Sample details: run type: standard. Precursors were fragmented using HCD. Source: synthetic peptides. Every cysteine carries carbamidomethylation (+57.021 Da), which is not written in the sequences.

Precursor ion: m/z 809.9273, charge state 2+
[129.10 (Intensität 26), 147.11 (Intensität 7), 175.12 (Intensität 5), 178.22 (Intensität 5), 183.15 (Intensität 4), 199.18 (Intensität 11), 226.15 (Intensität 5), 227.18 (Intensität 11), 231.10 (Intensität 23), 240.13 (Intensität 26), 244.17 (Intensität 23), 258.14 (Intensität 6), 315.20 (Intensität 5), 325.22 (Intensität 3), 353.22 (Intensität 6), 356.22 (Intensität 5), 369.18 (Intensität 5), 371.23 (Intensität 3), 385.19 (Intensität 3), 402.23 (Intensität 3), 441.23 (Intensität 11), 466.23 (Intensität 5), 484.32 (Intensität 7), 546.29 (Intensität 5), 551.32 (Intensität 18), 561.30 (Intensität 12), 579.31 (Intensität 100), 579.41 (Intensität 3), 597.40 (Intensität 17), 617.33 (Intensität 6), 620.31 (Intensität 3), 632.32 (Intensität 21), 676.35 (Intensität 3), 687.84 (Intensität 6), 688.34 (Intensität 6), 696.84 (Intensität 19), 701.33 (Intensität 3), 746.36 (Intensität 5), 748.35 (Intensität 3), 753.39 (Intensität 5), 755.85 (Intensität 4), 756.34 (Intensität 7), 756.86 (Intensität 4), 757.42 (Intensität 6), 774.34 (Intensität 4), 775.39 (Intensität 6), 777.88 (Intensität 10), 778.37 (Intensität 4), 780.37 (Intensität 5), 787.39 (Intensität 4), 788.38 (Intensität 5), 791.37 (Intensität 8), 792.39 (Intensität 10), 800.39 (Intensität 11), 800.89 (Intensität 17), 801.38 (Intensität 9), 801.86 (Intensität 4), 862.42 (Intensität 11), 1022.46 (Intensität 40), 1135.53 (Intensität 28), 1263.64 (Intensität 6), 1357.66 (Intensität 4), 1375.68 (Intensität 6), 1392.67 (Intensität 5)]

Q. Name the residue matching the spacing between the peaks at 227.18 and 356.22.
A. Subtraction gives 129.04, which matches the residue mass of glutamate (E) (129.04).

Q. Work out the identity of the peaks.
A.
| m/z | ion |
|---|---|
| 147.11 | y(1) |
| 244.17 | y(2) |
| 315.20 | y(3) |
| 402.23 | y(4) |
| 546.29 | y(6) |
| 617.33 | y(7) |
| 775.39 | y(9) |
| 862.42 | y(10) |
| 1022.46 | y(11) |
| 1135.53 | y(12) |
| 1263.64 | y(13) |
| 632.32 | y(13)²⁺ |
| 1392.67 | y(14) |
| 696.84 | y(14)²⁺ |
| 753.39 | y(15)²⁺ |
| 227.18 | b(2) |
| 356.22 | b(3) |
| 484.32 | b(4) |
| 597.40 | b(5) |
| 757.42 | b(6) |
| 1375.68 | b(14) |
| 688.34 | b(14)²⁺ |
| 129.10 | y(1)-H2O |
| 226.15 | y(2)-H2O |
| 687.84 | y(14)-H2O²⁺ |
| 1357.66 | b(14)-H2O |
| 199.18 | a(2) |
| 240.13 | internal EK-H2O |
| 258.14 | internal EK |
| 353.22 | internal LEK-H2O |
| 371.23 | internal LEK |

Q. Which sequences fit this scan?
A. LLEKLCSSAAGSSAPK (prob. 0.99)

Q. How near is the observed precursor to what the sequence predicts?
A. Calculated m/z: 809.9271; error: +0.3 ppm.

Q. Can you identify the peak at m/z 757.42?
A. m/z 757.42, ion b(6), the first 6 residues (LLEKLC), charge 1+.

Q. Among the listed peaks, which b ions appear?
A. b2, b3, b4, b5, b6 and b14.

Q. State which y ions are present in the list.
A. y1, y2, y3, y4, y6, y7, y9, y10, y11, y12, y13, y14 and y15.